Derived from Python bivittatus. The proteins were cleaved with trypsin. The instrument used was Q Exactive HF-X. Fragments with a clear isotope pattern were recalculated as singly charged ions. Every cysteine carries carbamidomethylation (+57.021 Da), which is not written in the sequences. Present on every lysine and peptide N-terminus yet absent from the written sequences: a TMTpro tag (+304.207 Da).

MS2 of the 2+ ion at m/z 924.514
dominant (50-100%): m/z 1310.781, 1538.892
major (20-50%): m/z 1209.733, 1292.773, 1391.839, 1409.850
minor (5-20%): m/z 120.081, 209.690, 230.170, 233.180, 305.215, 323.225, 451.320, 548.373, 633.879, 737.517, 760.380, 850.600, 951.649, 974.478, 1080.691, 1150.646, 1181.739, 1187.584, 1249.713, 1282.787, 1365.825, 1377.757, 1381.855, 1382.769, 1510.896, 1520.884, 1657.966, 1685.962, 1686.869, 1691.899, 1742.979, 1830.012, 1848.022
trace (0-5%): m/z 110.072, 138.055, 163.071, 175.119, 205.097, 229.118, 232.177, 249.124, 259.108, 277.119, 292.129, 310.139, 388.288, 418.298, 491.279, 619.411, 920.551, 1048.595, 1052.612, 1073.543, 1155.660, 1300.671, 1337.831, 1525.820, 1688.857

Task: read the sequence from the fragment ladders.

The precursor, m/z 924.514 with charge state 2+, has neutral mass 1847.013 Da.

Start at 1.007 (a proton) and follow the b series from the N-terminus:
b1 737.517: +736.510 = K(+304.21) with the terminal +304.21
b2 850.600: +113.083 = L/I
b3 951.649: +101.049 = T
b4 1080.691: +129.042 = E
b5 1209.733: +129.042 = E
b6 1310.781: +101.048 = T
b7 1409.850: +99.069 = V
b8 1538.892: +129.042 = E
b9 1685.962: +147.070 = F
b10 1742.979: +57.017 = G
Last b ion to whole peptide (MH+, less water): 87.03 = S

The spectrum is assigned to KITEETVEFGS, calculated mass 1847.017 Da. These steps cannot tell L from I.

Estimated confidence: 0.99
Ions assigned:
imm. F 120.081
y2 163.071
FG internal 205.097
VE internal 229.118
EF-CO internal 249.124
EF-H2O internal 259.108
EF internal 277.119
y3-H2O 292.129
whole tag 305.215
y3 310.139
b1 737.517
b2 850.600
b3 951.649
b4 1080.691
a5 1181.739
b5 1209.733
a6 1282.787
b6-H2O 1292.773
b6 1310.781
a7 1381.855
b7-H2O 1391.839
b7 1409.850
a8 1510.896
b8-H2O 1520.884
b8 1538.892
a9 1657.966
b9 1685.962
b10 1742.979
p 1848.022